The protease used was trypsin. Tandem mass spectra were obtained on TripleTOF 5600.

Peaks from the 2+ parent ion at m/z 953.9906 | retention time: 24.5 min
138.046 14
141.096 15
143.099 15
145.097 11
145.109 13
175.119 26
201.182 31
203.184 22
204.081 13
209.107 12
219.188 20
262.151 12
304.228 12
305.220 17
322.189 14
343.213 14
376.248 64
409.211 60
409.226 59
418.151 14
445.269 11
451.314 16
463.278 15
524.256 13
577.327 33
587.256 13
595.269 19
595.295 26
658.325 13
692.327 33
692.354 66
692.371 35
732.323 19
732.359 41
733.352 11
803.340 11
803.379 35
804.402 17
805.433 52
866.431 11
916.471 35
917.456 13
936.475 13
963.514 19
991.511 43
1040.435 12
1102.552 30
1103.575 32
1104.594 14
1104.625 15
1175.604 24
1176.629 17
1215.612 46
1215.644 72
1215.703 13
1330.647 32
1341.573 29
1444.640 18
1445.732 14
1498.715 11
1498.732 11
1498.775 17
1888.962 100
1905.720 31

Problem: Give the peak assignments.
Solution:
mz,ion
175.119,y_1+
262.151,y_2+
409.226,y_3+
524.256,y_4+
803.379,y_7+
916.471,y_8+
1102.552,y_9+
1215.612,y_10+
1330.647,y_11+
376.248,b_1+
463.278,b_2+
577.327,b_3+
692.354,b_4+
805.433,b_5+
991.511,b_6+
1104.594,b_7+
692.371,b_10++
1498.775,b_11+
445.269,b_2-H2O+
963.514,a_6+
322.189,int(LAH)

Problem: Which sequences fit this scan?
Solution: [+304.2054]-ASNDLWLAHADFSR
Est. probability: 0.99

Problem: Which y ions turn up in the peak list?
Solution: y1, y2, y3, y4, y7, y8, y9, y10 and y11.

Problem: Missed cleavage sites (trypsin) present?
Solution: The peptide contains none.

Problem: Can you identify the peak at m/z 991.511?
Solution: That's b_6+ at m/z 991.511, in other words the first 6 residues (ASNDLW), charge 1+.

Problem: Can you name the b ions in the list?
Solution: b1, b2, b3, b4, b5, b6, b7, b10 and b11.